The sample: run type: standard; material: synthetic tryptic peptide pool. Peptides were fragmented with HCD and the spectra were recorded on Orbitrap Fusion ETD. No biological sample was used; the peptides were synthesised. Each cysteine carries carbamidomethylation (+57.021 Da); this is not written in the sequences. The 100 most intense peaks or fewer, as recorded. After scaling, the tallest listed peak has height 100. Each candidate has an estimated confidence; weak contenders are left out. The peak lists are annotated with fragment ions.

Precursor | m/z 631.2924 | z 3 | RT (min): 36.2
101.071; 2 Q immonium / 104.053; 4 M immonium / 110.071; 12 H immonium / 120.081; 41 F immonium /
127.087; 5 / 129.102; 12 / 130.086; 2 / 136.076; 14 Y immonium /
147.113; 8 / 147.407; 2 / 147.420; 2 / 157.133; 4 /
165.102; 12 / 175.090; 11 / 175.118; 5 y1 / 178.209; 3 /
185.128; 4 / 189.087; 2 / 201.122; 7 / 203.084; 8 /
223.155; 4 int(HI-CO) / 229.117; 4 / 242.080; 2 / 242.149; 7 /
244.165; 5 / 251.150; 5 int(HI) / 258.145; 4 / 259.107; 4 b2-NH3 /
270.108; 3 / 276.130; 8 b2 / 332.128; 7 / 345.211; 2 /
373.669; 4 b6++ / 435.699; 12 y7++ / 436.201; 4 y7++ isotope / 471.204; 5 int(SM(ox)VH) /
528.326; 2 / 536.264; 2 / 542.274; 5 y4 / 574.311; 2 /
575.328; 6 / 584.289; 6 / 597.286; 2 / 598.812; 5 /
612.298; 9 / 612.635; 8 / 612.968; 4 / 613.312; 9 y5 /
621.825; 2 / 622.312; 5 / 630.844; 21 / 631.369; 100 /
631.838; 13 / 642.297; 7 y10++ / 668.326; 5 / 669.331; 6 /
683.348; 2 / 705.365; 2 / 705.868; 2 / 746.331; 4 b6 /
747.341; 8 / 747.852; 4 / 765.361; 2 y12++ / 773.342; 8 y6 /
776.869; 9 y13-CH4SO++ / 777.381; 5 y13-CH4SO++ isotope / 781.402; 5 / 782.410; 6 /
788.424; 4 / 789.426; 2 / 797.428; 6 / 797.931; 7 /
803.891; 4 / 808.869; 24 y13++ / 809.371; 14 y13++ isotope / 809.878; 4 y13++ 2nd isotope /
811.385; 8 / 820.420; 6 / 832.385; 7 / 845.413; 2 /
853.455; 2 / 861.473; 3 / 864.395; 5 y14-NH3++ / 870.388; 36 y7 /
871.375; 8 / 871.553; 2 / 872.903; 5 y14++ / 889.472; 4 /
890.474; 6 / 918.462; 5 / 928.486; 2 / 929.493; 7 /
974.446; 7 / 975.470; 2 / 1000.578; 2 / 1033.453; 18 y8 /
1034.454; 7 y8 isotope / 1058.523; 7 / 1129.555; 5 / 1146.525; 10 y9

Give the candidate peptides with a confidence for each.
{"FQSM(ox)VHIYPCAFYGR": 0.99}

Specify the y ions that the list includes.
y1, y4, y5, y6, y7, y8, y9, y10, y12, y13 and y14.

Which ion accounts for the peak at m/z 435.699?
The ion y7++ gives the peak at m/z 435.699; it corresponds to the last 7 residues (PCAFYGR), charge 2+.